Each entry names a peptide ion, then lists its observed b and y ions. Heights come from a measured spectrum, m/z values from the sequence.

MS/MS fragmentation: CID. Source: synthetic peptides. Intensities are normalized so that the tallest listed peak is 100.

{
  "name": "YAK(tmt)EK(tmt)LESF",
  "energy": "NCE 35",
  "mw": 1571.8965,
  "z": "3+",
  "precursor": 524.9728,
  "ms2": [[166.0863, 17, "y_1+"], [235.1077, 8, "b_2+"], [253.1183, 31, "y_2+"], [296.6864, 7, "b_3++"], [361.2077, 8, "b_4++"], [382.1609, 9, "y_3+"], [426.7551, 15, "y_5++"], [491.2764, 7, "y_6++"], [495.2449, 12, "y_4+"], [539.8367, 70, "b_5++"], [592.3656, 13, "b_3+"], [596.3787, 90, "b_6++"], [660.9000, 100, "b_7++"], [669.9053, 37, "y_7++"], [704.4160, 43, "b_8++"], [705.4238, 34, "y_8++"], [721.4082, 3, "b_4+"], [852.5028, 4, "y_5+"], [981.5454, 1, "y_6+"]]
}

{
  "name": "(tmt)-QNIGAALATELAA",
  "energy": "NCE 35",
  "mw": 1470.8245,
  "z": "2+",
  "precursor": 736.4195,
  "ms2": [[472.2717, 50, "b_2+"], [504.2664, 25, "y_5+"], [575.3035, 25, "y_6+"], [585.3558, 50, "b_3+"], [642.3773, 25, "b_4+"], [688.3876, 50, "y_7+"], [713.4144, 100, "b_5+"], [784.4515, 50, "b_6+"], [887.4833, 25, "y_10+"], [897.5355, 100, "b_7+"], [968.5726, 100, "b_8+"], [1069.6204, 25, "b_9+"], [1198.6630, 25, "b_10+"]]
}

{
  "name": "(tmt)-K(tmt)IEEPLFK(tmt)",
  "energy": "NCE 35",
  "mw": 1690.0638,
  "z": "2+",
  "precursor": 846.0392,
  "ms2": [[376.2757, 29, "y_1+"], [479.8023, 3, "b_4++"], [523.3442, 28, "y_2+"], [528.3287, 2, "b_5++"], [584.8707, 6, "b_6++"], [587.4281, 52, "b_1+"], [636.4282, 4, "y_3+"], [658.4049, 11, "b_7++"], [700.5121, 20, "b_2+"], [733.4810, 100, "y_4+"], [829.5547, 40, "b_3+"], [862.5236, 20, "y_5+"], [958.5974, 80, "b_4+"], [991.5662, 24, "y_6+"], [1055.6501, 3, "b_5+"], [1104.6503, 38, "y_7+"], [1168.7341, 20, "b_6+"], [1315.8026, 24, "b_7+"]]
}

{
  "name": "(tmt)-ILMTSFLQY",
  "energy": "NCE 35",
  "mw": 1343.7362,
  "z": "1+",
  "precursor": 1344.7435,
  "ms2": [[456.3383, 8, "b_2+"], [587.3788, 18, "b_3+"], [688.4265, 13, "b_4+"], [758.3719, 3, "y_6+"], [775.4586, 20, "b_5+"], [889.4124, 1, "y_7+"], [922.5269, 42, "b_6+"], [1002.4965, 5, "y_8+"], [1035.6110, 57, "b_7+"], [1163.6696, 100, "b_8+"]]
}

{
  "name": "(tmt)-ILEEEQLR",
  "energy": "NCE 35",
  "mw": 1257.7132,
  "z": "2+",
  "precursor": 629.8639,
  "ms2": [[273.1557, 4, "y_4++"], [288.2030, 8, "y_2+"], [337.6770, 8, "y_5++"], [343.2543, 53, "b_1+"], [402.1983, 1, "y_6++"], [416.2616, 59, "y_3+"], [456.3383, 37, "b_2+"], [458.7404, 3, "y_7++"], [545.3042, 78, "y_4+"], [585.3809, 81, "b_3+"], [674.3468, 51, "y_5+"], [714.4235, 78, "b_4+"], [803.3893, 34, "y_6+"], [843.4661, 80, "b_5+"], [916.4734, 100, "y_7+"], [971.5247, 65, "b_6+"], [1084.6088, 44, "b_7+"]]
}

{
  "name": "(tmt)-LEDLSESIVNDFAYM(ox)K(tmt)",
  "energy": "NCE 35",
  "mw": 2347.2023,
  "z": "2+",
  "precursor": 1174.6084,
  "ms2": [[376.2757, 10, "y_1+"], [472.2969, 10, "b_2+"], [587.3238, 80, "b_3+"], [686.3745, 10, "y_3+"], [700.4079, 20, "b_4+"], [787.4399, 20, "b_5+"], [904.4800, 50, "y_5+"], [916.4825, 40, "b_6+"], [1003.5145, 20, "b_7+"], [1019.5070, 10, "y_6+"], [1116.5986, 30, "b_8+"], [1133.5498, 100, "y_7+"], [1215.6670, 40, "b_9+"], [1232.6183, 40, "y_8+"], [1329.7100, 10, "b_10+"], [1345.7024, 10, "y_9+"], [1432.7344, 30, "y_10+"], [1444.7368, 70, "b_11+"], [1561.7770, 10, "y_11+"], [1591.8053, 10, "b_12+"], [1648.8090, 10, "y_12+"], [1662.8424, 20, "b_13+"], [1761.8931, 40, "y_13+"], [1825.9058, 10, "b_14+"]]
}

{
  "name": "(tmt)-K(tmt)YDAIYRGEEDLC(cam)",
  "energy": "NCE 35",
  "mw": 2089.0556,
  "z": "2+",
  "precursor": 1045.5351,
  "ms2": [[587.4281, 5, "b_1+"], [606.8551, 1, "b_6++"], [684.9056, 4, "b_7++"], [713.4164, 1, "b_8++"], [722.2662, 2, "y_6+"], [750.4915, 3, "b_2+"], [777.9377, 8, "b_9++"], [842.4590, 9, "b_10++"], [865.5184, 37, "b_3+"], [878.3672, 2, "y_7+"], [899.9724, 100, "b_11++"], [936.5555, 4, "b_4+"], [956.5145, 15, "b_12++"], [1049.6395, 2, "b_5+"], [1154.5146, 1, "y_9+"], [1212.7029, 3, "b_6+"], [1225.5518, 28, "y_10+"], [1340.5787, 2, "y_11+"], [1503.6421, 3, "y_12+"]]
}

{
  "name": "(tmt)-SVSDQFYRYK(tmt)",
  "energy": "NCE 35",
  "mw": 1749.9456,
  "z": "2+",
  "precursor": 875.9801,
  "ms2": [[317.2022, 8, "b_1+"], [376.2757, 12, "y_1+"], [416.2707, 9, "b_2+"], [503.3027, 7, "b_3+"], [539.3391, 15, "y_2+"], [567.3189, 78, "y_6++"], [606.8141, 9, "b_8++"], [618.3297, 100, "b_4+"], [624.8323, 3, "y_7++"], [668.3484, 3, "y_8++"], [688.3458, 4, "b_9++"], [695.4402, 8, "y_3+"], [717.8826, 7, "y_9++"], [746.3882, 11, "b_5+"], [858.5035, 41, "y_4+"], [893.4566, 6, "b_6+"], [1005.5719, 9, "y_5+"], [1056.5199, 7, "b_7+"], [1133.6305, 87, "y_6+"], [1212.6211, 8, "b_8+"], [1248.6575, 7, "y_7+"], [1335.6895, 19, "y_8+"], [1375.6843, 9, "b_9+"], [1434.7579, 7, "y_9+"]]
}

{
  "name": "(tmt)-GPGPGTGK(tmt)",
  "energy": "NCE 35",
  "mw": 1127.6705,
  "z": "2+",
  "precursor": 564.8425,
  "ms2": [[287.1917, 31, "b_1+"], [344.7132, 9, "y_5++"], [373.2239, 5, "y_6++"], [376.2757, 29, "y_1+"], [384.2444, 3, "b_2+"], [421.7503, 28, "y_7++"], [433.2972, 31, "y_2+"], [441.2659, 24, "b_3+"], [534.3448, 100, "y_3+"], [538.3187, 43, "b_4+"], [591.3663, 16, "y_4+"], [595.3401, 5, "b_5+"], [688.4191, 41, "y_5+"], [696.3878, 10, "b_6+"], [745.4406, 7, "y_6+"], [753.4092, 10, "b_7+"], [842.4933, 53, "y_7+"]]
}

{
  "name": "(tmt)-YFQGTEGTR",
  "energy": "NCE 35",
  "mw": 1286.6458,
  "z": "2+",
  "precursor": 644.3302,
  "ms2": [[231.6190, 2, "y_4++"], [276.1666, 2, "y_2+"], [333.1881, 74, "y_3+"], [393.2336, 43, "b_1+"], [448.2170, 2, "y_8++"], [462.2307, 5, "y_4+"], [540.3019, 33, "b_2+"], [563.2784, 5, "y_5+"], [620.2998, 27, "y_6+"], [668.3605, 32, "b_3+"], [725.3820, 16, "b_4+"], [748.3584, 21, "y_7+"], [826.4297, 28, "b_5+"], [895.4268, 74, "y_8+"], [955.4723, 100, "b_6+"], [1012.4937, 15, "b_7+"], [1113.5414, 25, "b_8+"]]
}

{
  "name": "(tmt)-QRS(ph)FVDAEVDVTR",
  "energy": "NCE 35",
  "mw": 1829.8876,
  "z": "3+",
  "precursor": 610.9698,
  "ms2": [[175.1190, 1, "y_1+"], [257.6686, 3, "b_2++"], [276.1666, 1, "y_2+"], [341.1678, 5, "b_3++"], [358.2288, 2, "b_1+"], [359.6901, 2, "y_6++"], [375.2350, 15, "y_3+"], [414.7020, 2, "b_4++"], [452.7222, 2, "y_8++"], [464.2362, 14, "b_5++"], [490.2620, 19, "y_4+"], [502.2564, 3, "y_9++"], [514.3299, 6, "b_2+"], [521.7496, 37, "b_6++"], [557.2682, 14, "b_7++"], [589.3304, 100, "y_5+"], [621.7895, 7, "b_8++"], [659.2897, 3, "y_11++"], [671.3237, 16, "b_9++"], [681.3282, 9, "b_3+"], [718.3730, 9, "y_6+"], [728.8372, 30, "b_10++"], [737.3403, 6, "y_12++"], [778.3714, 4, "b_11++"], [789.4101, 30, "y_7+"], [828.3967, 6, "b_4+"], [904.4371, 13, "y_8+"], [1003.5055, 4, "y_9+"], [1150.5739, 3, "y_10+"]]
}

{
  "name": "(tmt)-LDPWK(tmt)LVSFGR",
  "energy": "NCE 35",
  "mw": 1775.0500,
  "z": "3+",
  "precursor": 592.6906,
  "ms2": [[343.2543, 3, "b_1+"], [458.2812, 70, "b_2+"], [466.2408, 2, "y_4+"], [518.3292, 1, "y_7++"], [549.8392, 4, "b_5++"], [606.3813, 4, "b_6++"], [655.9155, 3, "b_7++"], [659.8953, 100, "y_9++"], [678.3933, 2, "y_6+"], [699.4315, 3, "b_8++"], [717.4088, 4, "y_10++"], [801.4764, 3, "b_10++"]]
}

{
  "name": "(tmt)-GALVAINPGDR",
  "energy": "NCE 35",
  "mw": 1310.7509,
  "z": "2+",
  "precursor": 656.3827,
  "ms2": [[287.1917, 15, "b_1+"], [290.1459, 2, "y_2+"], [358.2288, 29, "b_2+"], [444.2201, 39, "y_4+"], [471.3128, 54, "b_3+"], [558.2631, 19, "y_5+"], [570.3813, 56, "b_4+"], [641.4184, 56, "b_5+"], [671.3471, 15, "y_6+"], [742.3842, 49, "y_7+"], [754.5024, 53, "b_6+"], [841.4526, 44, "y_8+"], [868.5453, 100, "b_7+"], [954.5367, 27, "y_9+"], [965.5981, 2, "b_8+"], [1022.6196, 3, "b_9+"], [1025.5739, 13, "y_10+"], [1137.6465, 66, "b_10+"]]
}

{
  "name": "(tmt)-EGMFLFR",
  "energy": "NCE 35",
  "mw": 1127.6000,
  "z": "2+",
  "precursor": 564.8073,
  "ms2": [[175.1190, 14, "y_1+"], [322.1874, 3, "y_2+"], [359.2128, 15, "b_1+"], [416.2343, 5, "b_2+"], [435.2714, 3, "y_3+"], [547.2748, 32, "b_3+"], [582.3398, 6, "y_4+"], [694.3431, 65, "b_4+"], [713.3803, 5, "y_5+"], [770.4018, 42, "y_6+"], [807.4272, 100, "b_5+"], [954.4957, 44, "b_6+"]]
}